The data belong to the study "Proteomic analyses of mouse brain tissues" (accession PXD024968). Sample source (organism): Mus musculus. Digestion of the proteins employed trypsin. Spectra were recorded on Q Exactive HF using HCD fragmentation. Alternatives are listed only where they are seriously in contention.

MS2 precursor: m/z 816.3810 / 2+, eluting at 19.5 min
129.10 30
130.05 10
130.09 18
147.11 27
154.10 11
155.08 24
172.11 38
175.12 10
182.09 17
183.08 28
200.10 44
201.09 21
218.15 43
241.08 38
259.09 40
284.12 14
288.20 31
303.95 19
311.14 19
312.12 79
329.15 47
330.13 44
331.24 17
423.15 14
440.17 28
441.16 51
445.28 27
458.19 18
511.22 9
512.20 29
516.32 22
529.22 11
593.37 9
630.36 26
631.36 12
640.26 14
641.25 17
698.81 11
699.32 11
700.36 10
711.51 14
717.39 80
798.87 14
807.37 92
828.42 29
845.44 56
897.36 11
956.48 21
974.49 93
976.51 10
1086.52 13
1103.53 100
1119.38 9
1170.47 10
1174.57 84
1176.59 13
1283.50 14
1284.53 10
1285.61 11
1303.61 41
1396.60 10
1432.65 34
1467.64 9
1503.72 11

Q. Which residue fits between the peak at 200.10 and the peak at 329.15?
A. Observed difference: 129.05. Matching residue: glutamate (E). Residue mass: 129.04.

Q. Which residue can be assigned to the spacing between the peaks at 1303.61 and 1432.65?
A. Peak-to-peak difference 129.04; matches glutamate (E), residue mass 129.04.

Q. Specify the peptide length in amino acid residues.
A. Number of residues: 15.

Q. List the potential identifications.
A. QAEEAEEQSNANLAK
How sure: firm, 99%

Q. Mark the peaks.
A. 1103.53 -> y10, 974.49 -> y9, 807.37 -> precursor-H2O²⁺, 1174.57 -> y11, 717.39 -> y7, 312.12 -> b3-NH3, 845.44 -> y8, 441.16 -> b4-NH3, 329.15 -> b3, 200.10 -> b2, 330.13 -> internal AEE, 218.15 -> y2, 1303.61 -> y12, 259.09 -> internal EE, 172.11 -> a2, 241.08 -> internal EE-H2O, 1432.65 -> y13, 129.10 -> y1-H2O, 512.20 -> b5-NH3, 828.42 -> y8-NH3, 440.17 -> b4-H2O, 183.08 -> b2-NH3, 147.11 -> y1, 445.28 -> y4, 630.36 -> y6, 516.32 -> y5, 956.48 -> y9-H2O, 201.09 -> internal AE, 311.14 -> b3-H2O, 130.09 -> y1-NH3, 458.19 -> b4, 182.09 -> b2-H2O, 641.25 -> b6-NH3, 331.24 -> y3, 640.26 -> b6-H2O, 1283.50 -> b12-H2O, 1086.52 -> y10-NH3, 897.36 -> b8-H2O, 1285.61 -> y12-H2O, 1503.72 -> y14, 529.22 -> b5, 700.36 -> y7-NH3, 1396.60 -> b13-H2O, 1170.47 -> b11-NH3, 1467.64 -> b14-H2O, 511.22 -> b5-H2O